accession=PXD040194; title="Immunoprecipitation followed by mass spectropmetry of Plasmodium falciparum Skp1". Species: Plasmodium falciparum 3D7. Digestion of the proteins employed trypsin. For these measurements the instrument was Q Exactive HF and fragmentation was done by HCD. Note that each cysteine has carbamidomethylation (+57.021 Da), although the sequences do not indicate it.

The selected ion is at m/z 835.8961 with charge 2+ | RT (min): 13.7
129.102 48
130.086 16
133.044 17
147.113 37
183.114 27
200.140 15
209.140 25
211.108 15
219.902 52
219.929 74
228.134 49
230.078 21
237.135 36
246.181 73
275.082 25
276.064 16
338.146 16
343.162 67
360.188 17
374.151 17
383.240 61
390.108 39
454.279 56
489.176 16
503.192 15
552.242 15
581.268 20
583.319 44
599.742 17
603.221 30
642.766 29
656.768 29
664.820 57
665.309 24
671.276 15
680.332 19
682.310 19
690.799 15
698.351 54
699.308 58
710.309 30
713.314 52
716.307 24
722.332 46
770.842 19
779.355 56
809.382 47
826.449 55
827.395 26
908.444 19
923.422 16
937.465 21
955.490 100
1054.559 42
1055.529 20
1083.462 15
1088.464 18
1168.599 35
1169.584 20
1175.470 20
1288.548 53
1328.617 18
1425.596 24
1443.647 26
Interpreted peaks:
y1 +K 147.113
y2 +V 246.181
y3 +H 383.240
y4 +A 454.279
y5 +E 583.319
y6 +D 698.351
y7 +K 826.449
y8 +E 955.490
y9 +V 1054.559
y10 +N 1168.599
y11 +C 1328.617
y11(2+) 664.820
y12 +D 1443.647
y12(2+) 722.332
y13(2+) +N 779.355
b2 +IN 228.134
b3 +D 343.162
b4 +C 503.192
b6 +NV 716.307
b9 +EKD 1088.464
b11 +EA 1288.548
b12 +H 1425.596
b12(2+) 713.314
y1-H2O 129.102
y1-NH3 130.086
y6-H2O 680.332
y8-H2O 937.465
y13-NH3(2+) 770.842
b2-NH3 211.108
a2 200.140
precursor-NH3(2+) 827.395
internal HV-CO 209.140
internal ND 230.078
internal HV 237.135
internal CN 275.082
internal DC 276.064
internal EAH 338.146
internal CNV 374.151
internal NDC 390.108
internal DCNV 489.176
imm. C(cam) 133.044
Interpretation: INDCNVEKDEAHVK
Certainty: high
Molecular formula: C68H111N21O26S
Calculated mass: 1669.7730 Da
Error: +2.8 ppm
Matched intensity: 70%
Bonds covered: 13 of 13
From protein: Merozoite surface protein 1 (MSP1, Q8I0U8)
Protein positions: 1525-1538
Organism: Plasmodium falciparum
Stretches of unproven order: none